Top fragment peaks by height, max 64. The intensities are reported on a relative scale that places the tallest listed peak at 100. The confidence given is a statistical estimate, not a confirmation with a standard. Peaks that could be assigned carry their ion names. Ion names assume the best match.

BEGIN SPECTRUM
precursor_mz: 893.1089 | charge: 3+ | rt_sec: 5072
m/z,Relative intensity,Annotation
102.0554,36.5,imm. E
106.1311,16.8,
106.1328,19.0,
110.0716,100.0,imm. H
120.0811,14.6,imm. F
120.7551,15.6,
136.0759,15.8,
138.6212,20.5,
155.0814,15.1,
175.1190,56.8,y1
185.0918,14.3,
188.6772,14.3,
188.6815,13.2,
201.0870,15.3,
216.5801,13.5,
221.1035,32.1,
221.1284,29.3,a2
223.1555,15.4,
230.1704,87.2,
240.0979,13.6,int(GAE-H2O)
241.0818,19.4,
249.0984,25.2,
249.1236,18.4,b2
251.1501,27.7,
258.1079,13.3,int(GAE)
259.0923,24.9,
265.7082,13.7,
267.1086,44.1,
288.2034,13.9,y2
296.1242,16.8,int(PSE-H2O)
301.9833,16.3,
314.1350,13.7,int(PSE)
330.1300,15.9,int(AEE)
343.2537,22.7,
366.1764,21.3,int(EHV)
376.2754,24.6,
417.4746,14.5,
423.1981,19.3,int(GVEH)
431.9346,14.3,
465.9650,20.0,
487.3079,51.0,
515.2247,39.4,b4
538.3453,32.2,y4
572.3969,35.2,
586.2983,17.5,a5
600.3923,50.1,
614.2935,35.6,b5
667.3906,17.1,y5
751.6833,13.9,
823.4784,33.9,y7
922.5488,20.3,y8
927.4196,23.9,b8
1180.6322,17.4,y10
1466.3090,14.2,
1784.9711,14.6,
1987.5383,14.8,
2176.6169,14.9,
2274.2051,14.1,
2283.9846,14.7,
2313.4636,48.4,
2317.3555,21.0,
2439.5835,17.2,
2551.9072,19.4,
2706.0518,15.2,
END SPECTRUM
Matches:
1. TFEHVPSEIGAEEAEEVGVEHLLR (confidence 0.90)
Molecular formula: C117H181N31O41
Calculated mass: 2676.3031 Da
Explained intensity: 40%
Organism: Drosophila melanogaster
Residues the ladder does not order: T1-F2, E3-H4, P6-E8, I9-A14, G18-V19, H21-L22

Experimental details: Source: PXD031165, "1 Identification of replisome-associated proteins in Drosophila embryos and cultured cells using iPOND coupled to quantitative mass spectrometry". The sample material stems from Drosophila melanogaster. Conditions of this sample: material: whole embryos; time: 3-5 h after egg laying (post-MZT); extract: iPOND streptavidin pull-down of EdU-labelled nascent chromatin; multiplexed conditions: EdU pulse and thymidine chase replicates. Protein cleavage by trypsin. Fragmentation mode: HCD.